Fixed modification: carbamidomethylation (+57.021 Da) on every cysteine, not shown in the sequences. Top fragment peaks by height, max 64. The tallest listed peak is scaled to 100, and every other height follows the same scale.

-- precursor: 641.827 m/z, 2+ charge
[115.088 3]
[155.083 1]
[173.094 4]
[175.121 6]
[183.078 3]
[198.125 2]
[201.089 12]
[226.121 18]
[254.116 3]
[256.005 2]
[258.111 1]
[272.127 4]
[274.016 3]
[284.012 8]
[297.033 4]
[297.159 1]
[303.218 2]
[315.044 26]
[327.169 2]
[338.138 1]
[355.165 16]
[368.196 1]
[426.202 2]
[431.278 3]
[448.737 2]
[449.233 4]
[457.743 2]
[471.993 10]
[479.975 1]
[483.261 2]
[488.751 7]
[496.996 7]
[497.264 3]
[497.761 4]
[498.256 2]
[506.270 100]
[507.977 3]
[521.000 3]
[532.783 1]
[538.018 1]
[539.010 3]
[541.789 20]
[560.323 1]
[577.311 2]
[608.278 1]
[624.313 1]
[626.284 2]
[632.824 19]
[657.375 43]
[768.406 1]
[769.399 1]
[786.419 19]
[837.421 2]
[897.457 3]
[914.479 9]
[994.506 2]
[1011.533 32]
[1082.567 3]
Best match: EAAPQEPEQKR
Match probability: 0.99
Not ruled out: n/a
Modifications: none
Calculated mass: 1281.6313 Da
Explained intensity: 80%
Bonds covered: 10 of 10
Organism: Homo sapiens
Fragment matches:
[115.088 3] [unknown]
[155.083 1] [unknown]
[173.094 4] [a2]
[175.121 6] [y1]
[183.078 3] [b2-H2O]
[198.125 2] [internal PQ-CO]
[201.089 12] [b2]
[226.121 18] [internal PQ]
[254.116 3] [b3-H2O]
[256.005 2] [unknown]
[258.111 1] [internal QE]
[272.127 4] [b3]
[274.016 3] [unknown]
[284.012 8] [unknown]
[297.033 4] [unknown]
[297.159 1] [internal APQ]
[303.218 2] [y2]
[315.044 26] [unknown]
[327.169 2] [unknown]
[338.138 1] [unknown]
[355.165 16] [internal PQE]
[368.196 1] [internal AAPQ]
[426.202 2] [internal APQE]
[431.278 3] [y3]
[448.737 2] [y7-H2O²⁺]
[449.233 4] [y7-NH3²⁺]
[457.743 2] [y7²⁺]
[471.993 10] [unknown]
[479.975 1] [unknown]
[483.261 2] [internal PEQK]
[488.751 7] [unknown]
[496.996 7] [unknown]
[497.264 3] [y8-H2O²⁺]
[497.761 4] [y8-NH3²⁺]
[498.256 2] [unknown]
[506.270 100] [y8²⁺]
[507.977 3] [unknown]
[521.000 3] [unknown]
[532.783 1] [y9-H2O²⁺]
[538.018 1] [unknown]
[539.010 3] [unknown]
[541.789 20] [y9²⁺]
[560.323 1] [y4]
[577.311 2] [y10²⁺]
[608.278 1] [b6-H2O]
[624.313 1] [unknown]
[626.284 2] [b6]
[632.824 19] [prec-H2O²⁺]
[657.375 43] [y5]
[768.406 1] [y6-H2O]
[769.399 1] [y6-NH3]
[786.419 19] [y6]
[837.421 2] [unknown]
[897.457 3] [y7-NH3]
[914.479 9] [y7]
[994.506 2] [y8-NH3]
[1011.533 32] [y8]
[1082.567 3] [y9]

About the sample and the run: Sample species: Homo sapiens. Peptide fragmentation: HCD.